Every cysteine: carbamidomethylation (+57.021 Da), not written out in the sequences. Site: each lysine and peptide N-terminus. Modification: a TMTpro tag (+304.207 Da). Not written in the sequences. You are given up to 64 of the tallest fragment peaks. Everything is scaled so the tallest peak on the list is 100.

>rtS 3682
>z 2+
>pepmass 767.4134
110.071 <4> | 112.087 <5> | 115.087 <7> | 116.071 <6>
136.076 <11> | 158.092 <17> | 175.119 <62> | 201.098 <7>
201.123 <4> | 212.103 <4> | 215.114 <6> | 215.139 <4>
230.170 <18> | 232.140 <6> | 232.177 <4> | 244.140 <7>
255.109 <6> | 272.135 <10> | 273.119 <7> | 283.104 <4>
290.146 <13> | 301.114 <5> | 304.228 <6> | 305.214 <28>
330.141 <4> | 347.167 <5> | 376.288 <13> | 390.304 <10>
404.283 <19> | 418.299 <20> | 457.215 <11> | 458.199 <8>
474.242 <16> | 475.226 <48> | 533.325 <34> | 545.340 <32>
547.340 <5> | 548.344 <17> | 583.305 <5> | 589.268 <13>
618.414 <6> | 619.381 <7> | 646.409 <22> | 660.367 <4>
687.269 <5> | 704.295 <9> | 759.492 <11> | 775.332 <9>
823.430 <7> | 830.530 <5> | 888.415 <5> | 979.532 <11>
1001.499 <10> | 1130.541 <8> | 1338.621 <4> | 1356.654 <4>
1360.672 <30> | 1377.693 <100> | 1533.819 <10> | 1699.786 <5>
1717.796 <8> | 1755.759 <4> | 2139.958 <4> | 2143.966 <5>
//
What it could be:
#1 VEIIANDQGN(deam)R	high, 99%
Modified residues: deamidation on N10
Chemical formula: C58[13C]7H109N17[15N]2O23
Monoisotopic mass: 1532.8119 Da
Mass error: +0.2 ppm
Explained intensity: 48%
Observed mass: 1532.812 Da
Stretches of unproven order: N6-D7
Assigned peaks: 175.119 [y1], 475.226 [y4], 533.325 [b2], 305.214 [cleaved tag], 646.409 [b3], 404.283 [b1], 158.092 [y1-NH3], 290.146 [y2], 376.288 [a1], 759.492 [b4], 457.215 [y4-H2O], 272.135 [y2-H2O], 1533.819 [p], 1001.499 [y9], 775.332 [y7], 704.295 [y6], 1130.541 [y10], 458.199 [y4-NH3], 273.119 [y2-NH3], 618.414 [a3], 888.415 [y8], 112.087 [Imm-R-NH3], 301.114 [AND internal], 347.167 [y3], 830.530 [b5], 687.269 [y6-NH3], 330.141 [y3-NH3]

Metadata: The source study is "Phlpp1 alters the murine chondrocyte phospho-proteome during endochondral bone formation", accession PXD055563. Source species: Mus musculus. Experimental condition: material: chondrocytes; extract: total protein (unenriched); fraction: 08. The sample was digested using trypsin. Acquisition instrument: Orbitrap Fusion Lumos.